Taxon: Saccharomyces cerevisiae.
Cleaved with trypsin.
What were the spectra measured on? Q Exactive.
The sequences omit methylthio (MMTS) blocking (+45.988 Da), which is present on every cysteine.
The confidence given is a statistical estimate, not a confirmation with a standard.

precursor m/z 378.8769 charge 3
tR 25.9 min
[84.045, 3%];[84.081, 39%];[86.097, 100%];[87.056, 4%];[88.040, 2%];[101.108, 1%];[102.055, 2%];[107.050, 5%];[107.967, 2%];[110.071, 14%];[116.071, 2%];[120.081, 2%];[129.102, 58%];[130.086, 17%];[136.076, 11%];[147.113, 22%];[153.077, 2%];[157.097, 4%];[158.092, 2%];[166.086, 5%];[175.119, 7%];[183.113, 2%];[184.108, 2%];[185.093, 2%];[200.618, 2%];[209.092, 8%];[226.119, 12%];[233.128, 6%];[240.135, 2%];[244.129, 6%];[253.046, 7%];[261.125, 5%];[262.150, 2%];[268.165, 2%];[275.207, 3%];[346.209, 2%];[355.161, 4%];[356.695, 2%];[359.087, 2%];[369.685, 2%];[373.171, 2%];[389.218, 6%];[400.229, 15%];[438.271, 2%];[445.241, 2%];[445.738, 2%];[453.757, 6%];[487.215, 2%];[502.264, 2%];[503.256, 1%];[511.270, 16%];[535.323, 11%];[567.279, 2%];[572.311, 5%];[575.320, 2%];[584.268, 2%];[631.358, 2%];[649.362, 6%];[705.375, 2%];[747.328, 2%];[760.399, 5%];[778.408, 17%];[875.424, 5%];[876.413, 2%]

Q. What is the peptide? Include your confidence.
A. {"IDKENPYKK": 0.99}

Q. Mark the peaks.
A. 84.045 [Imm-E-H2O] | 84.081 [Imm-K-NH3] | 86.097 [Imm-L/I] | 87.056 [Imm-N] | 88.040 [Imm-D] | 101.108 [Imm-K] | 102.055 [Imm-E] | 129.102 [y1-H2O] | 130.086 [y1-NH3] | 136.076 [Imm-Y] | 147.113 [y1] | 233.128 [PY-CO internal] | 244.129 [DK internal] | 261.125 [PY internal] | 268.165 [y4^2+] | 275.207 [y2] | 355.161 [DKE-H2O internal] | 373.171 [DKE internal] | 389.218 [PYK internal] | 438.271 [y3] | 445.241 [y7-NH3^2+] | 445.738 [y7-NH3^2+ 13C] | 453.757 [y7^2+] | 487.215 [DKEN internal] | 502.264 [y8-H2O^2+] | 511.270 [y8^2+] | 535.323 [y4] | 649.362 [y5] | 760.399 [y6-H2O] | 778.408 [y6]

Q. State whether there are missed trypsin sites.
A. 2, C-terminal to K3 and K8.

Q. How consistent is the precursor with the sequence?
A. m/z calculated: 378.8766. Resulting error: +0.7 ppm.